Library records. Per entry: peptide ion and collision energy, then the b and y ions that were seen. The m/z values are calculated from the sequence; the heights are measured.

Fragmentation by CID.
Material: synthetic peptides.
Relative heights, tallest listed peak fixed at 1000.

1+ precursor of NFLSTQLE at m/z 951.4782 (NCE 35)
1) (375.203;130) <b3>
2) (389.203;30) <y3>
3) (462.235;50) <b4>
4) (490.251;70) <y4>
5) (563.282;20) <b5>
6) (577.283;140) <y5>
7) (690.367;160) <y6>
8) (691.341;380) <b6>
9) (804.425;1000) <b7>
10) (837.435;40) <y7>

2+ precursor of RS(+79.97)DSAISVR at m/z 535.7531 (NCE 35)
1) (175.119;220) <y1>
2) (237.655;20) <y4 2+>
3) (263.586;10) <b4 2+>
4) (273.174;50) <y5 2+>
5) (274.187;70) <y2>
6) (299.105;10) <b5 2+>
7) (316.690;20) <y6 2+>
8) (324.107;160) <b2>
9) (355.647;20) <b6 2+>
10) (361.219;280) <y3>
11) (374.203;20) <y7 2+>
12) (399.163;20) <b7 2+>
13) (439.134;280) <b3>
14) (448.697;90) <b8 2+>
15) (457.703;120) <y8 2+>
16) (474.303;240) <y4>
17) (526.166;1000) <b4>
18) (545.341;90) <y5>
19) (597.203;50) <b5>
20) (632.373;650) <y6>
21) (710.287;240) <b6>
22) (747.400;210) <y7>
23) (797.319;20) <b7>
24) (896.387;150) <b8>
25) (914.398;120) <y8>

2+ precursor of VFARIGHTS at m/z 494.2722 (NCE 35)
1) (207.098;70) <y2>
2) (247.144;70) <b2>
3) (318.181;30) <b3>
4) (335.685;20) <y6 2+>
5) (344.156;30) <y3>
6) (371.204;60) <y7 2+>
7) (391.227;230) <b7 2+>
8) (401.178;60) <y4>
9) (441.751;1000) <b8 2+>
10) (444.738;170) <y8 2+>
11) (474.282;70) <b4>
12) (514.262;30) <y5>
13) (587.366;80) <b5>
14) (644.388;100) <b6>
15) (670.363;60) <y6>
16) (741.400;280) <y7>
17) (781.447;260) <b7>
18) (882.494;40) <b8>
19) (888.469;40) <y8>

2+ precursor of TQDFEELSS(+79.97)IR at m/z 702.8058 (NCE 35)
1) (230.114;260) <b2>
2) (288.203;130) <y2>
3) (328.162;100) <y5 2+>
4) (345.140;470) <b3>
5) (392.684;50) <y6 2+>
6) (455.201;630) <y3>
7) (457.205;90) <y7 2+>
8) (492.209;340) <b4>
9) (530.739;100) <y8 2+>
10) (542.233;750) <y4>
11) (588.253;130) <y9 2+>
12) (621.251;400) <b5>
13) (652.282;140) <y10 2+>
14) (655.317;440) <y5>
15) (750.294;250) <b6>
16) (784.360;160) <y6>
17) (863.378;280) <b7>
18) (913.403;340) <y7>
19) (950.410;20) <b8>
20) (1060.471;400) <y8>
21) (1175.498;1000) <y9>
22) (1230.493;90) <b10>
23) (1303.557;20) <y10>

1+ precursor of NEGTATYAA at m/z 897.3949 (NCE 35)
1) (301.114;17) <b3>
2) (402.162;51) <b4>
3) (425.203;34) <y4>
4) (473.199;119) <b5>
5) (496.240;68) <y5>
6) (574.247;305) <b6>
7) (597.288;68) <y6>
8) (654.309;220) <y7>
9) (737.310;796) <b7>
10) (783.352;119) <y8>
11) (808.347;1000) <b8>

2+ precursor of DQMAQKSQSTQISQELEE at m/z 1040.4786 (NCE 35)
1) (375.133;30) <b3>
2) (390.187;30) <y3>
3) (446.170;40) <b4>
4) (519.230;70) <y4>
5) (553.251;10) <b10 2+>
6) (574.229;90) <b5>
7) (647.288;80) <y5>
8) (702.324;80) <b6>
9) (717.338;30) <b13 2+>
10) (734.320;360) <y6>
11) (781.367;30) <b14 2+>
12) (789.356;110) <b7>
13) (817.897;50) <y14 2+>
14) (845.889;210) <b15 2+>
15) (847.404;200) <y7>
16) (853.416;100) <y15 2+>
17) (902.431;310) <b16 2+>
18) (917.415;420) <b8>
19) (918.936;230) <y16 2+>
20) (966.952;460) <b17 2+>
21) (975.463;280) <y8>
22) (982.965;90) <y17 2+>
23) (1004.447;210) <b9>
24) (1076.511;150) <y9>
25) (1105.494;220) <b10>
26) (1163.543;210) <y10>
27) (1233.553;230) <b11>
28) (1291.601;80) <y11>
29) (1346.637;1000) <b12>
30) (1378.633;190) <y12>
31) (1433.669;140) <b13>
32) (1506.728;120) <y13>
33) (1561.728;140) <b14>
34) (1634.787;50) <y14>
35) (1690.770;100) <b15>
36) (1705.824;30) <y15>
37) (1803.854;40) <b16>

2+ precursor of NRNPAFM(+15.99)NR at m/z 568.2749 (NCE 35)
1) (271.151;111) <b2>
2) (385.194;222) <b3>
3) (424.198;1000) <b7 2+>
4) (433.203;222) <y7 2+>
5) (553.284;222) <b5>
6) (700.353;111) <b6>
7) (751.356;333) <y6>
8) (865.398;222) <y7>

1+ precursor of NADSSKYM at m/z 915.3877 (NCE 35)
1) (301.114;30) <b3>
2) (313.122;20) <y2>
3) (388.146;80) <b4>
4) (441.217;130) <y3>
5) (475.178;170) <b5>
6) (528.249;50) <y4>
7) (603.273;330) <b6>
8) (615.281;200) <y5>
9) (730.308;240) <y6>
10) (766.337;1000) <b7>
11) (801.345;30) <y7>

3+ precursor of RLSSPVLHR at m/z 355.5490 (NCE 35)
1) (135.600;10) <b2 2+>
2) (175.119;140) <y1>
3) (179.116;20) <b3 2+>
4) (213.135;170) <y3 2+>
5) (222.632;20) <b4 2+>
6) (262.669;160) <y4 2+>
7) (270.192;50) <b2>
8) (271.158;350) <b5 2+>
9) (311.195;260) <y5 2+>
10) (312.178;500) <y2>
11) (320.692;70) <b6 2+>
12) (377.235;40) <b7 2+>
13) (398.227;30) <y7 2+>
14) (425.262;1000) <y3>
15) (444.257;570) <b4>
16) (445.764;180) <b8 2+>
17) (454.769;150) <y8 2+>
18) (524.330;130) <y4>
19) (541.309;20) <b5>
20) (621.383;20) <y5>
21) (640.378;220) <b6>
22) (753.462;20) <b7>